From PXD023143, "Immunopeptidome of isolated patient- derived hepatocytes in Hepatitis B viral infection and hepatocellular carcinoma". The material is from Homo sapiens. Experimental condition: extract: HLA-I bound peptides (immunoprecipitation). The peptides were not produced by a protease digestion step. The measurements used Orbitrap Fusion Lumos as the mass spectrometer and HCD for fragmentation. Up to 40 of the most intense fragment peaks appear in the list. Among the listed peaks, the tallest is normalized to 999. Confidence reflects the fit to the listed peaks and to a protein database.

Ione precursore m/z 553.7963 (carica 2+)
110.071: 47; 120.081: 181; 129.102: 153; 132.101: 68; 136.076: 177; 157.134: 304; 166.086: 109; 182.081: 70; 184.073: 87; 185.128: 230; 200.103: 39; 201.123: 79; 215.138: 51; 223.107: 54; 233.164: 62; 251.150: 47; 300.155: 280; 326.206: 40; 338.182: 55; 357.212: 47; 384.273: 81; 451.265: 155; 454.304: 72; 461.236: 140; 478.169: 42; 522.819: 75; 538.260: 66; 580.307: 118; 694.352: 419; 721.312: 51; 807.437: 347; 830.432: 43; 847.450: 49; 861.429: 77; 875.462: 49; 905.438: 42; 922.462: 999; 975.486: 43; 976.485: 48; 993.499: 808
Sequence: IADLNELRY [99%]
Calculated monoisotopic mass: 1105.5768 Da
Cleavages seen: 8 of 8
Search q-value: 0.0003
Source protein: Translin-associated factor X-interacting protein 1 (TSNAXIP1, Q2TAA8)
Residues: 198-206
Order not fixed by the main ion series: none
Marked peaks: 136.08 imm Y; 157.13 a(2)+; 182.08 y(1)+; 185.13 b(2)+; 300.16 b(3)+; 338.18 y(2)+; 451.27 y(3)+; 580.31 y(4)+; 694.35 y(5)+; 807.44 y(6)+; 905.44 y(7)-NH3+; 922.46 y(7)+; 975.49 y(8)-H2O+; 976.49 y(8)-H2O+ isotope; 993.50 y(8)+